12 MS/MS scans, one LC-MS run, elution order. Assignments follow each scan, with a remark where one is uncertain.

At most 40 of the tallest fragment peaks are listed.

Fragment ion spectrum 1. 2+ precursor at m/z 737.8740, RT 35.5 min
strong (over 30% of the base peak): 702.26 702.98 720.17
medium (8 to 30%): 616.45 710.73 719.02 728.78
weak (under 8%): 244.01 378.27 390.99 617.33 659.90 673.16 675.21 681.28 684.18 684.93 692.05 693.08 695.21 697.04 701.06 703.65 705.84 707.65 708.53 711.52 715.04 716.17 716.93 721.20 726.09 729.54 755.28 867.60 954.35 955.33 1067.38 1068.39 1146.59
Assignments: y8 = 755.28, y8^2 = 378.27, y12^2 = 616.45, b2 +[Carbamidomethyl]-GE = 244.01, b3 +F = 390.99, b6 +LSE = 720.17, b11 = 1146.59, y10-17 = 954.35, y11-17 = 1067.38, b6-18 = 702.26, p-18^2 = 728.78, b6+i = 721.20, y10-17+i = 955.33, y11-17+i = 1068.39
Proposed sequence: [Carbamidomethyl]-GEFLSEGGGVRGPR
Estimated probability: 35%

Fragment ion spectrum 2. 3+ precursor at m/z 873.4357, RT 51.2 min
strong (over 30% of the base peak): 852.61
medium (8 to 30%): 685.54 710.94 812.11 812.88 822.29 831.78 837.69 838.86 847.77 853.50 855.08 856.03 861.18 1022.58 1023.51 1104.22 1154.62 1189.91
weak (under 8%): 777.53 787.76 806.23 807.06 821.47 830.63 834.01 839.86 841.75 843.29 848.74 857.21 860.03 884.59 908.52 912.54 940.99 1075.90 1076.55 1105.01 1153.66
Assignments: y13^2 = 685.54, y17^2 = 912.54
Proposed sequence: [Carbamidomethyl]-AIQVYYNPDQPPKPGMIDSATQK
Estimated probability: 15%
Also possible: AIQVYYNPD[Carbamidomethyl]QPPKPGMIDSATQK (confidence 10%); AIQVYYNPDQPPKPGM[Carbamidomethyl]IDSATQK (confidence 5%)
Positional isomers that this scan does not fully resolve.

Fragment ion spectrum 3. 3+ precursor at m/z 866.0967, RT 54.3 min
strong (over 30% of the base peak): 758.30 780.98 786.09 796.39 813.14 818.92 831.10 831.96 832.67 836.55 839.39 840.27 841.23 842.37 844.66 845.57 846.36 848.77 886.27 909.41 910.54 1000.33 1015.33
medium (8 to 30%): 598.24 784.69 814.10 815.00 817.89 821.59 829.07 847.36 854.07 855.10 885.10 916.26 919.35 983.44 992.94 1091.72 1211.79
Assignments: y7 = 841.23, y14^2 = 844.66, b6 = 796.39, b7 +I = 909.41, b16^2 = 992.94, b20^2 = 1211.79, y7+i = 842.37
Proposed sequence: [Carbamidomethyl]-LRNIELIC[Carbamidomethyl]QENEGENDPVLQR
Estimated probability: 35%

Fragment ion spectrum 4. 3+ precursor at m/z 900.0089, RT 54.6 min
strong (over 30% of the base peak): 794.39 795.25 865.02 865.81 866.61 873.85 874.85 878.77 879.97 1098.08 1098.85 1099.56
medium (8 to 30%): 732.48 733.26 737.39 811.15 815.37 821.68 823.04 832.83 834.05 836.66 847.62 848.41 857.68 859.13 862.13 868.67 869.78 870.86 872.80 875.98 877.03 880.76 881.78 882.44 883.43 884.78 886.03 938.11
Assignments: y11^2 = 737.39, y17^2 = 1098.08
Proposed sequence: DSDWPFC[Carbamidomethyl]SDDDWNH[Carbamidomethyl]KC[Carbamidomethyl]PSGC[Carbamidomethyl]R
Estimated probability: 20%
Also possible: DSDWPFC[Carbamidomethyl]SDDD[Carbamidomethyl]WNHKC[Carbamidomethyl]PSGC[Carbamidomethyl]R (confidence 10%)
Positional isomers that this scan does not fully resolve.

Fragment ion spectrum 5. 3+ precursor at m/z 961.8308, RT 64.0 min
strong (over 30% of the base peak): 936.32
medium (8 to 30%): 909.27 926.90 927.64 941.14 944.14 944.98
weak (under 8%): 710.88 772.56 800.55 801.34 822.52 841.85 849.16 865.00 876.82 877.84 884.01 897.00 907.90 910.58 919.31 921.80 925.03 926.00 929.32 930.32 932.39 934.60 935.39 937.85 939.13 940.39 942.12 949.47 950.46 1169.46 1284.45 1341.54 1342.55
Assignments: no assignments
Proposed sequence: unassigned

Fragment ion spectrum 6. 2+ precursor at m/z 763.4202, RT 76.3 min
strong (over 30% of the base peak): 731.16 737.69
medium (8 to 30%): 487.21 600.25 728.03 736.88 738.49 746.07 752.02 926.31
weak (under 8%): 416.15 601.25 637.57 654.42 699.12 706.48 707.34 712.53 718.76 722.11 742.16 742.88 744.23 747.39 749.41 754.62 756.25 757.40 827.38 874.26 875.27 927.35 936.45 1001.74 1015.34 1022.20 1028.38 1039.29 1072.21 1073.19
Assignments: y3 +IQR = 416.15, y4 +A = 487.21, y5 +I = 600.25, y7 +GV = 756.25, b6 = 699.12, b9 +AGV = 926.31, b10 +I = 1039.29, b9+i = 927.35
Proposed sequence: [Carbamidomethyl]-DLGQDLAGVIAIQR
Estimated probability: 35%

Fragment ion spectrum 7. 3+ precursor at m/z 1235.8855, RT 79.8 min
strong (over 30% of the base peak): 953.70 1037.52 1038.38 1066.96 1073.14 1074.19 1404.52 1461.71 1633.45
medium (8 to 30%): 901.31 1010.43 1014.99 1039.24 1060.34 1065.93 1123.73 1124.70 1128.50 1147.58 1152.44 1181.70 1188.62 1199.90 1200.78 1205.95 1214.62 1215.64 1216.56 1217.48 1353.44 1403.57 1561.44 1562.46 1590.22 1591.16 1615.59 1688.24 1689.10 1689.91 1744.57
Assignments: y9 = 1060.34, y10 +Q = 1188.62, y16^2 = 953.70, y18^2 +PA = 1037.52, y19^2 +A = 1073.14, y20^2 +T = 1123.73, b14 = 1561.44, b17^2 +APA = 901.31, b25^2 = 1403.57, b30^2 = 1688.24, b15-17 = 1615.59, b14+i = 1562.46
Proposed sequence: [Carbamidomethyl]-GNDAIQC[Carbamidomethyl]ADSGQWTAPAPFC[Carbamidomethyl]EALQC[Carbamidomethyl]PEFPVPSK
Estimated probability: 35%

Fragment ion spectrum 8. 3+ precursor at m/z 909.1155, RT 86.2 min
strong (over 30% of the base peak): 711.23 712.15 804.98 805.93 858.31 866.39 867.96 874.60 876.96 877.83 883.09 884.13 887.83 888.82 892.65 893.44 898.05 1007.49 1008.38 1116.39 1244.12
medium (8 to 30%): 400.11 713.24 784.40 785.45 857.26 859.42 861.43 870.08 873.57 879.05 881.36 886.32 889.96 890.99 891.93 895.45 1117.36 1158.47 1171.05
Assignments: no assignments
Proposed sequence: unidentified

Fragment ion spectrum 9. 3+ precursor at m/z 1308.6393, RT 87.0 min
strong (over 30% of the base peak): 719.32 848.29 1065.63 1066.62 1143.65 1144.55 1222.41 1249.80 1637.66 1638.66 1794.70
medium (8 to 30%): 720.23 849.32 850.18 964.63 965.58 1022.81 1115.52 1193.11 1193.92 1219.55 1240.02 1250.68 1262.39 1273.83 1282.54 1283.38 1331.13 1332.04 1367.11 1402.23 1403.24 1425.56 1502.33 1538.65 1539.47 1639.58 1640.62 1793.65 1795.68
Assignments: y6 = 719.32, y7 +E = 848.29, y18^2 = 964.63, y20^2 +SD = 1065.63, y21^2 +V = 1115.52, y22^2 +G = 1143.65, y23^2 +V = 1193.11, y24^2 +L = 1249.80, y25^2 +Y = 1331.13, y26^2 +A = 1367.11, y27^2 +A = 1402.23, b13 = 1262.39, b14 +Y = 1425.56, b15 +L = 1538.65, b16 +V = 1637.66, b18 +GV = 1793.65, y6+i = 720.23, y7+i = 849.32, b15+i = 1539.47, b16+i = 1638.66
Proposed sequence: ALC[Carbamidomethyl]GFTEAAAQAAYLVGVSDPNSQAGQQGLVEPTQFAR isolated at M+1
Estimated probability: 90%
Elemental formula: C170H264N48O57S

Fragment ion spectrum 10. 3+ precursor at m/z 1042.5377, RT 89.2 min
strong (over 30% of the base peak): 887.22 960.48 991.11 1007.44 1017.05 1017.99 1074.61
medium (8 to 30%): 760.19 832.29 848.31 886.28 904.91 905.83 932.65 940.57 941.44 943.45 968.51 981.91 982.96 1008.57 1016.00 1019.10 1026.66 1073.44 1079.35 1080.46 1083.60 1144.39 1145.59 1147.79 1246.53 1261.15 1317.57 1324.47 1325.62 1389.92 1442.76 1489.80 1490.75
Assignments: y7 = 832.29, y9 +LQ[Deamidated] = 1074.61, y11 +TA = 1246.53, y12 +A = 1317.57, y23^3 = 887.22, y25^2 +LL = 1442.76, b8 = 968.51, b9 +D = 1083.60, b14^2 = 848.31, b15^2 +L = 904.91, b17^2 +AT = 991.11, b18^2 +A = 1026.66, b20^2 +LQ[Deamidated] = 1147.79, b22^2 +NL = 1261.15, b23^2 +E = 1325.62, y8-18 = 943.45, b16^2 or a8 = 940.57
Proposed sequence: IQLLEEELDRAQEQLATALQ[Deamidated]NLEEAEK
Estimated probability: 55%
Also possible: IQLLEEELDRAQEQLATALQNLEEAEK isolated at M+1 (confidence 10%); IQLLEEELDRAQEQLATALQN[Deamidated]LEEAEK (confidence 5%)

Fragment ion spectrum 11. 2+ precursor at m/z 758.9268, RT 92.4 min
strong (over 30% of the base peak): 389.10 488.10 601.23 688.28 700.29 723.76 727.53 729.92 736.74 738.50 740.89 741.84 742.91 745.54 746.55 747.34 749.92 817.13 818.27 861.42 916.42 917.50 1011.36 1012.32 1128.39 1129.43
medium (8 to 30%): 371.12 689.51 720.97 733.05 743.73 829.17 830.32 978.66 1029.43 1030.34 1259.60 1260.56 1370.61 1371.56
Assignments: y3 +EIK = 389.10, y6 +SIV = 688.28, y8 +VE = 916.42, y11 +TEL = 1259.60, b6 = 700.29, b7 +E = 829.17, b10 +SIV = 1128.39, b12 +EI = 1370.61, y3-18 = 371.12, b9-18 = 1011.36, b4 or y4 = 488.10, y5 or b5 = 601.23, b9 or y9 = 1029.43, p-18^2 = 749.92, b7+i = 830.32, y8+i = 917.50, b9-18+i = 1012.32, b10+i = 1129.43, y11+i = 1260.56, b12+i = 1371.56
Proposed sequence: [Carbamidomethyl]-SLTELVESIVEIK
Estimated probability: 60%

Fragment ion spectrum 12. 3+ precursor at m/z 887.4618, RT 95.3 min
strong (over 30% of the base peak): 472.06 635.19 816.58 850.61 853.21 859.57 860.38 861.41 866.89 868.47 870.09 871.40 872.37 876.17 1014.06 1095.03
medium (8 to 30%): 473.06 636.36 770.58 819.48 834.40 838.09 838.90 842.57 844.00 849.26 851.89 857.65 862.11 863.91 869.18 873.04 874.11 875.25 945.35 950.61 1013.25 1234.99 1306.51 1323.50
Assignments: y4 = 472.06, y5 +Y = 635.19, y15^2 = 868.47, b12 = 1323.50, b19^2 = 1095.03, b15-18^2 = 819.48, b16-18^2 = 876.17, y4+i = 473.06
Proposed sequence: [Carbamidomethyl]-QLDALAQQIATLC[Carbamidomethyl]ATLQEYPSIR
Estimated probability: 35%

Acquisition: Digest: trypsin. Precursor fragmentation: CID. Expect fragment mass errors of up to 0.5 m/z.